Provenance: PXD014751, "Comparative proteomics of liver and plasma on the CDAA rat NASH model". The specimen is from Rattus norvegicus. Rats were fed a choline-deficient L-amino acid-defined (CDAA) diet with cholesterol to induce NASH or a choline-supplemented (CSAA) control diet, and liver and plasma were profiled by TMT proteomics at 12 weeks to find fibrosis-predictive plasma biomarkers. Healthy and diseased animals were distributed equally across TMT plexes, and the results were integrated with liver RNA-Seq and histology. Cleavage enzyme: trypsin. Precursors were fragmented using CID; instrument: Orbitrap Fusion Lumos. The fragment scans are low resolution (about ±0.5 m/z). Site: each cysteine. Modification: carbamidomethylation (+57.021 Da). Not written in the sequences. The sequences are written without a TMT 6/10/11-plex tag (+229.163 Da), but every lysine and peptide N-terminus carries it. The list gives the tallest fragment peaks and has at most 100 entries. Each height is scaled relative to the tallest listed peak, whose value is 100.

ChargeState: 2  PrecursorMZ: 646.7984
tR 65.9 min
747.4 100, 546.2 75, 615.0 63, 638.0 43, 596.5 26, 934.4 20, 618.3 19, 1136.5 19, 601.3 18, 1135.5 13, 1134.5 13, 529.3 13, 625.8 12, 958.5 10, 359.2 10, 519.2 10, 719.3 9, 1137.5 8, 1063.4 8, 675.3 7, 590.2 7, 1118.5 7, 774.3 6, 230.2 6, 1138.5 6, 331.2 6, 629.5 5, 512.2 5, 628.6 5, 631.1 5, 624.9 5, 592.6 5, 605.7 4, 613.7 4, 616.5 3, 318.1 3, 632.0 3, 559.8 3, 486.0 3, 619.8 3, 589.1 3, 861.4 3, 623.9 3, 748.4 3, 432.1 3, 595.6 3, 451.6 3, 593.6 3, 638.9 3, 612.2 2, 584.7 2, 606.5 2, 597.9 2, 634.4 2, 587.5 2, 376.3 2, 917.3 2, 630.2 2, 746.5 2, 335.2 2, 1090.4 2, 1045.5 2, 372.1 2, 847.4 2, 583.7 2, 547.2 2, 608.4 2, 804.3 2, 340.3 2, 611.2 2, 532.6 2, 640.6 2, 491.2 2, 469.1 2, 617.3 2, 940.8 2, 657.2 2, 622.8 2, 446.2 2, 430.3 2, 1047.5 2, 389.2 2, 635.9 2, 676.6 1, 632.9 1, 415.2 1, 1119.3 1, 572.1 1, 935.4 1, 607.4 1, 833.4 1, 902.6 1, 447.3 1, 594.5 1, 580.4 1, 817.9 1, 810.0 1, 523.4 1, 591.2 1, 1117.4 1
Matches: {"ECVEPNCR": "99%"}
Molecular formula: C48[13C]4H86N15[15N]O18S2
Share of listed intensity explained: 50%
Cleavages seen: 6 of 7
Assignments:
747.4: b(4)
546.2: y(4)
638.0: p-18^2
934.4: y(7)
618.3: b(3)
529.3: y(4)-17
958.5: b(6)
359.2: b(1)
519.2: b(2)
719.3: a(4)
675.3: y(5)
1118.5: b(7)
774.3: y(6)
331.2: a(1)
318.1: y(2)-17
748.4: b(4) 13C
432.1: y(3)-17
917.3: y(7)-17
335.2: y(2)
547.2: y(4) 13C
1119.3: b(7) 13C
935.4: y(7) 13C